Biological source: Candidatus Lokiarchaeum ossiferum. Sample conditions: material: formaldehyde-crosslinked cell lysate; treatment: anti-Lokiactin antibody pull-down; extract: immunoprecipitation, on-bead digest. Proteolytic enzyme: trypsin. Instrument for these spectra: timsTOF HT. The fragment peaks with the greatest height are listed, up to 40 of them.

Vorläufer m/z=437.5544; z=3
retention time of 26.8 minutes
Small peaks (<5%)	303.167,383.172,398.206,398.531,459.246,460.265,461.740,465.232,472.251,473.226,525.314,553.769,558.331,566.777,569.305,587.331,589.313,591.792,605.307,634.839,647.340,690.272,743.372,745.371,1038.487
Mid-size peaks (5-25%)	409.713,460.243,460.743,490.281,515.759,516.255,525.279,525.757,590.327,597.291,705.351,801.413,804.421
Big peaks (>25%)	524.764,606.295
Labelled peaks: 460.243 y8 2+, 490.281 y4, 515.759 y9-H2O 2+, 516.255 y9-NH3 2+, 524.764 y9 2+, 597.291 y10-H2O 2+, 605.307 y5, 606.295 y10 2+
Peptide: VYETGRDMLAR
Reliability: high
Could also be: none
Chemical formula: C55H91N17O18S
Calculated mass: 1309.6449 Da
Mass error: -2.7 ppm
Cleavages seen: 5 of 10
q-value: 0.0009
Taxon: Candidatus Lokiarchaeum
Precursor neutral mass: 1309.641 Da
Order not fixed by the main ion series: T4-R6, M8-R11